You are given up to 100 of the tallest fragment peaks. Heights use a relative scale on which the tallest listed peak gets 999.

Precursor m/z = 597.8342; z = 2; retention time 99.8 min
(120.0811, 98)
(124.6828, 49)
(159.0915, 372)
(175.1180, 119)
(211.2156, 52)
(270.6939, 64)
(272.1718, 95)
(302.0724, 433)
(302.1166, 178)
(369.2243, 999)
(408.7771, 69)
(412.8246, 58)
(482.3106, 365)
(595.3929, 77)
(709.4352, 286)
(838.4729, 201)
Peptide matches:
#1 IGWENILPPR | 50%
#2 LGWENLLPPR | 50%
Neutral mass: 1193.654 Da
Ions assigned for the first candidate: 159.09 W immonium | 175.12 y1 | 272.17 y2 | 369.22 y3 | 482.31 y4 | 595.39 y5 | 709.44 y6 | 838.47 y7

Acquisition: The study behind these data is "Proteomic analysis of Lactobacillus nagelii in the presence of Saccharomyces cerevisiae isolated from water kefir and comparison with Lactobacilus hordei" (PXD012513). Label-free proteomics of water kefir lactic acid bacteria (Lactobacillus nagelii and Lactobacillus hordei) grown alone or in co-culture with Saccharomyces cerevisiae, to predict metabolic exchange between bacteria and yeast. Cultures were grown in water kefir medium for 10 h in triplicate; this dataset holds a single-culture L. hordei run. Sample conditions: organism: Liquorilactobacillus hordei; strain: TMW 1.1822; material: whole culture cells; treatment: none (single culture); time: 10 hour; medium: water kefir medium. Digestion of the proteins employed trypsin. Mass spectrometer Q Exactive HF, fragmentation HCD.